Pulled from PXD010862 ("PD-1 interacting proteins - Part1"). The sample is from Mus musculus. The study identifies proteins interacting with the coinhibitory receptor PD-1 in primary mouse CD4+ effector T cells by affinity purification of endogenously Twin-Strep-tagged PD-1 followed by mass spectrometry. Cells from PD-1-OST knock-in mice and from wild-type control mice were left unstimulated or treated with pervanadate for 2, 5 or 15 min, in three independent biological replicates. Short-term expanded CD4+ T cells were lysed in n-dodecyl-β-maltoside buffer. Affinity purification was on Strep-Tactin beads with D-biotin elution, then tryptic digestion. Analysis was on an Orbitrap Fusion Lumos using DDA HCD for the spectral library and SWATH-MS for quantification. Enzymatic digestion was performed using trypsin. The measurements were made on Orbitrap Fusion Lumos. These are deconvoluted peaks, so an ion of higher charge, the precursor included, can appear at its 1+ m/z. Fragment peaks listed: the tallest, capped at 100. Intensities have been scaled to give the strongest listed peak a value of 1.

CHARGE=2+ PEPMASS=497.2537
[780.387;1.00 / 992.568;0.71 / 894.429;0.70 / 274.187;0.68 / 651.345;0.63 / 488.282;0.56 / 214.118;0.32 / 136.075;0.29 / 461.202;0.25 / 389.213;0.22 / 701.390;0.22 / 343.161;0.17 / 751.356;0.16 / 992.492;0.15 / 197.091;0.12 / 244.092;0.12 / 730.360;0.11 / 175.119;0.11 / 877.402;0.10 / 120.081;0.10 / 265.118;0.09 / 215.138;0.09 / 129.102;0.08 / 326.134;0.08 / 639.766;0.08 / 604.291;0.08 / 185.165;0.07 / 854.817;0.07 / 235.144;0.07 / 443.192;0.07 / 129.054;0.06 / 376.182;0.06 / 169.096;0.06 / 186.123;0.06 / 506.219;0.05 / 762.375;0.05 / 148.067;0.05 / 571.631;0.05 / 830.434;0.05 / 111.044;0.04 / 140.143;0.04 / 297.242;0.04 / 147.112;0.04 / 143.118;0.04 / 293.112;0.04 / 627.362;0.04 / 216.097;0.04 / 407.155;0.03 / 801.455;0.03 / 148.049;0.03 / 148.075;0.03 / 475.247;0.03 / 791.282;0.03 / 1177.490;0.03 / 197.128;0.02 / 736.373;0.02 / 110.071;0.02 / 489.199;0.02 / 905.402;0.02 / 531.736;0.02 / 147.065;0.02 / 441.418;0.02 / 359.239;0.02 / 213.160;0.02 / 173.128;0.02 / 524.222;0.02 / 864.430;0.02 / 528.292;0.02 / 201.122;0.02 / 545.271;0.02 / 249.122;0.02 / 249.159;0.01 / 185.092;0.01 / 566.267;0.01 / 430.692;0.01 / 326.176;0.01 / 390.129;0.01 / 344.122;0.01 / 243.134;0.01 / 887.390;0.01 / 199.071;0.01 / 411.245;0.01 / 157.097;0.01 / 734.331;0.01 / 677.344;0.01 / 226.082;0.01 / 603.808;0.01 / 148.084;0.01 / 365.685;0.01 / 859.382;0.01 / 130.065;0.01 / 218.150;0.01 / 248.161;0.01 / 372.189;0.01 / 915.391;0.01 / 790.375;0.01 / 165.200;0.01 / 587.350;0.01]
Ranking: {"VNEYVDVR": 0.99}
Mods: none; Elemental formula: C43H68N12O15; Calculated monoisotopic mass: 992.4927 Da; Share of listed intensity explained: 60%; Bonds covered: 7 of 7; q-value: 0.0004; Protein match: E3 ubiquitin-protein ligase UHRF1 (Uhrf1, Q8VDF2); Position in protein: 133-140; Organism: Mus musculus; Observed mass: 992.493 Da
Identified fragments:
ion	m/z
y1	175.119
y2	274.187
y3	389.213
y4	488.282
y5	651.345
y5++	326.176
y6	780.387
y7	894.429
b2	214.118
b3	343.161
b4	506.219
y3-NH3	372.189
y6-H2O	762.375
y7-NH3	877.402
b2-NH3	197.091
b3-NH3	326.134
b4-NH3	489.199
a2	186.123
int(NE-CO)	216.097
int(NE-H2O)	226.082
int(NE)	244.092
int(EY-CO)	265.118
int(EY)	293.112
int(NEY)	407.155
imm. Y	136.075